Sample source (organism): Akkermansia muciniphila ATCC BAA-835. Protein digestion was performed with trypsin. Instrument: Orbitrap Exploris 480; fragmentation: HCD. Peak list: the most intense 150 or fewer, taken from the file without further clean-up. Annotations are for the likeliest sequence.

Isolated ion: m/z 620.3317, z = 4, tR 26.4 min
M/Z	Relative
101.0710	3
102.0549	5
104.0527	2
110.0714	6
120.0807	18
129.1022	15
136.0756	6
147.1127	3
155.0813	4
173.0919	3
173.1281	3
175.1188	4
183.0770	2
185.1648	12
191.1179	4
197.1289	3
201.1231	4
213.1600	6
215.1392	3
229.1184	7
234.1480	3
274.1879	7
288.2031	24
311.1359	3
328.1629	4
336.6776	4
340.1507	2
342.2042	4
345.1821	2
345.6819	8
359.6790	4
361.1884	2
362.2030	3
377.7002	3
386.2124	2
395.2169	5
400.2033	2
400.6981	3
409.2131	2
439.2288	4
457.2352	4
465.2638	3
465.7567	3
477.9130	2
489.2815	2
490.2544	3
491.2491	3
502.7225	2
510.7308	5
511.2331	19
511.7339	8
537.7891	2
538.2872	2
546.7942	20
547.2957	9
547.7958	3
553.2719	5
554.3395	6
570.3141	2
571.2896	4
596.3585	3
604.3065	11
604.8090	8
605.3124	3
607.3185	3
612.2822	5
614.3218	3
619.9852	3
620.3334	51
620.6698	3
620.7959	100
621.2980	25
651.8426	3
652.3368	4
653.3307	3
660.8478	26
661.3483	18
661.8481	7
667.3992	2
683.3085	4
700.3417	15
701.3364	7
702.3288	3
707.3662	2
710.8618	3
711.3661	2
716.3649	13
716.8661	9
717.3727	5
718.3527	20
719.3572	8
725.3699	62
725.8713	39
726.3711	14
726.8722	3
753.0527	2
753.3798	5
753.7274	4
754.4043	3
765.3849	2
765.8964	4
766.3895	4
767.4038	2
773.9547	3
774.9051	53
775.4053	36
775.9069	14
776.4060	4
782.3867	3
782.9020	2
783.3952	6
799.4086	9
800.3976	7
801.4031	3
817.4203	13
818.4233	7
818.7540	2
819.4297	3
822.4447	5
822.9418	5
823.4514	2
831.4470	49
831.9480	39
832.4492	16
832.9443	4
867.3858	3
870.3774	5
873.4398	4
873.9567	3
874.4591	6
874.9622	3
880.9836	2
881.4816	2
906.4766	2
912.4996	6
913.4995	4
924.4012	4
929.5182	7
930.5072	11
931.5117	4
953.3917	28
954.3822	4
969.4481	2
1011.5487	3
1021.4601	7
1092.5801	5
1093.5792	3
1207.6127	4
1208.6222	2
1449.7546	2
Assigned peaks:
immonium Q: 101.0710
a1: 102.0549
immonium F: 120.0807
y1-H2O: 129.1022
immonium Y: 136.0756
y1: 147.1127
a2: 173.0919
b2-H2O: 183.0770
internal VL-CO: 185.1648
internal VE-CO: 201.1231
internal VL: 213.1600
internal VE: 229.1184
y2: 234.1480
b3-H2O: 311.1359
internal LVE: 342.2042
y3-NH3: 345.1821
b6 2+: 359.6790
internal NFV: 361.1884
y3: 362.2030
b7-H2O 2+: 400.2033
b7-NH3 2+: 400.6981
b7 2+: 409.2131
b4-H2O: 439.2288
b4: 457.2352
y8 2+: 465.2638
b8 2+: 465.7567
internal KNFV: 489.2815
y4: 491.2491
y9-H2O 2+: 537.7891
y9-NH3 2+: 538.2872
y9 2+: 546.7942
y9 2+ isotope: 547.2957
y9 2+ 2nd isotope: 547.7958
b5-H2O: 553.2719
y19 4+: 570.3141
b5: 571.2896
y10 2+: 604.3065
y10 2+ isotope: 604.8090
y10 2+ 2nd isotope: 605.3124
p 4+: 620.3334
y11-H2O 2+: 651.8426
y11-NH3 2+: 652.3368
y11 2+: 660.8478
y11 2+ isotope: 661.3483
y11 2+ 2nd isotope: 661.8481
b6-H2O: 700.3417
y12-H2O 2+: 716.3649
y12-H2O 2+ isotope: 716.8661
y12-H2O 2+ 2nd isotope: 717.3727
b6: 718.3527
b6 isotope: 719.3572
y12 2+: 725.3699
y12 2+ isotope: 725.8713
y12 2+ 2nd isotope: 726.3711
y12 2+ 3rd isotope: 726.8722
y13-H2O 2+: 765.8964
b13-H2O 2+: 766.3895
y13 2+: 774.9051
y13 2+ isotope: 775.4053
y13 2+ 2nd isotope: 775.9069
y13 2+ 3rd isotope: 776.4060
b7-H2O: 799.4086
b7-NH3: 800.3976
b7-NH3 isotope: 801.4031
b7: 817.4203
b7 isotope: 818.4233
b7 2nd isotope: 819.4297
y14-H2O 2+: 822.4447
y14-H2O 2+ isotope: 822.9418
y14 2+: 831.4470
y14 2+ isotope: 831.9480
y14 2+ 2nd isotope: 832.4492
y14 2+ 3rd isotope: 832.9443
y15 2+: 880.9836
y15 2+ isotope: 881.4816
b8-H2O: 912.4996
b8-H2O isotope: 913.4995
y8: 929.5182
b8: 930.5072
b8 isotope: 931.5117
y17 2+: 1011.5487
y9: 1092.5801
y9 isotope: 1093.5792
y10: 1207.6127
y10 isotope: 1208.6222
Peptide: EAQKNFVLVELDYPRGKEQSK
Match probability: 99%
Molecular formula: C110H176N30O35; Monoisotopic mass: 2477.2914 Da; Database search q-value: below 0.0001; Protein match: Thioredoxin domain (Amuc_0147, B2ULU7); Taxon: Akkermansia muciniphila